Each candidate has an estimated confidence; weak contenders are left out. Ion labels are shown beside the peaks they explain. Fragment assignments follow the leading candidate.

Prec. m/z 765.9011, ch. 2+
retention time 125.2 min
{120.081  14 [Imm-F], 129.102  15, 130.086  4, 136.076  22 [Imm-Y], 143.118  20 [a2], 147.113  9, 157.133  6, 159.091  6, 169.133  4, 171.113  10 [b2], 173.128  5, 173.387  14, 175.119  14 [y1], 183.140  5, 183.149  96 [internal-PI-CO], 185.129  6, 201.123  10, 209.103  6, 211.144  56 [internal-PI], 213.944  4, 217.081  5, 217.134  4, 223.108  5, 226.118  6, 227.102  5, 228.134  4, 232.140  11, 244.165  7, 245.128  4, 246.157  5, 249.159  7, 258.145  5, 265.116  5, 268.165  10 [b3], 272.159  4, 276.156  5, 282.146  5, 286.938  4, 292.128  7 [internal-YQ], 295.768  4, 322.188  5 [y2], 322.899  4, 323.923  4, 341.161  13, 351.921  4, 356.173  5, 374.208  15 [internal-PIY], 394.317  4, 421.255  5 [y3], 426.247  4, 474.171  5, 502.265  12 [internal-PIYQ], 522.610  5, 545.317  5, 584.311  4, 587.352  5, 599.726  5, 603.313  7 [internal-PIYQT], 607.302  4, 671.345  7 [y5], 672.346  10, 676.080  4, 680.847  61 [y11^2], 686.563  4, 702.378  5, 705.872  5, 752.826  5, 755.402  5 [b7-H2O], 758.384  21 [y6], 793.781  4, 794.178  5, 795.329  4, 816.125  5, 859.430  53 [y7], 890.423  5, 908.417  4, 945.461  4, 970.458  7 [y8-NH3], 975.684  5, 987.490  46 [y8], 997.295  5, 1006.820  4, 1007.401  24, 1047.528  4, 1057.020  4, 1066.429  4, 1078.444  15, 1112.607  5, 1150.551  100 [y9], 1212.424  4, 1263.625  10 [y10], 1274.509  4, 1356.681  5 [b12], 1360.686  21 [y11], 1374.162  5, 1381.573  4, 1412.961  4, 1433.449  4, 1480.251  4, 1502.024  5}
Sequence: AVPIYQTSSYVFR [0.99]
Modifications: none; Chemical formula: C72H107N17O20; Precursor mass error: -0.1 ppm; Observed mass: 1529.788 Da; Residues whose order the peaks leave open: A1-V2, S9-Y10

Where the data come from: Conditions of this sample: organism: human gut microbiota; material: fecal microbes (stool). Protease for the digest: trypsin. Instrument: Orbitrap Fusion, HCD.